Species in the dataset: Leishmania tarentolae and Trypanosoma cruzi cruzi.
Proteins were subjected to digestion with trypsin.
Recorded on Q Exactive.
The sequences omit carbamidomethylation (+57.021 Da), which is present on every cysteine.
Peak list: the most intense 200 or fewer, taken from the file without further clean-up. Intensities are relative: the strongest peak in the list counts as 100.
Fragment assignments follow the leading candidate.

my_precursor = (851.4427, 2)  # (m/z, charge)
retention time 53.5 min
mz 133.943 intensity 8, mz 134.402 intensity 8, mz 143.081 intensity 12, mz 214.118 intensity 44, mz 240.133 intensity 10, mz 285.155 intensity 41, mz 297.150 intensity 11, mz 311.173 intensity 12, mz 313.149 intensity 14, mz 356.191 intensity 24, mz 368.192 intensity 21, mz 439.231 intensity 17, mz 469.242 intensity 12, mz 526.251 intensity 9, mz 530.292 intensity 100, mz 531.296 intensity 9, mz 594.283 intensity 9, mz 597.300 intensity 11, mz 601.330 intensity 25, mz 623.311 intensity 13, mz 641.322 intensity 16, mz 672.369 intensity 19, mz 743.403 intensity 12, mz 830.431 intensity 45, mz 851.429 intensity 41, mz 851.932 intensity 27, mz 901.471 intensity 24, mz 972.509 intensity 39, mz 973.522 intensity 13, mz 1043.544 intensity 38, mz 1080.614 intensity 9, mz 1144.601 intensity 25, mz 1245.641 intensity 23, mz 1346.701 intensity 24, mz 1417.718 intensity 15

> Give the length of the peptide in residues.
20 residues long.

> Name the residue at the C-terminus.
Lysine (K)

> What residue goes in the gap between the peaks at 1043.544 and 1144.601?
Gap of 101.057 observed, consistent with residue mass 101.048 for threonine (T).

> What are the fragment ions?
143.081 = b2, 214.118 = b3, 240.133 = int. AAP, 285.155 = b4, 311.173 = int. AAAP, 313.149 = int. PTN, 356.191 = b5, 439.231 = b6-H2O, 530.292 = y5, 531.296 = y5 isotope, 601.330 = y6, 641.322 = b8-H2O, 672.369 = y7, 743.403 = y8, 830.431 = y9, 901.471 = y10, 972.509 = y11, 1043.544 = y12, 1144.601 = y13, 1245.641 = y14, 1417.718 = y16

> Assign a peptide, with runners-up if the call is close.
AAAAATTTAAASAAAPTNAK
Probability: 0.99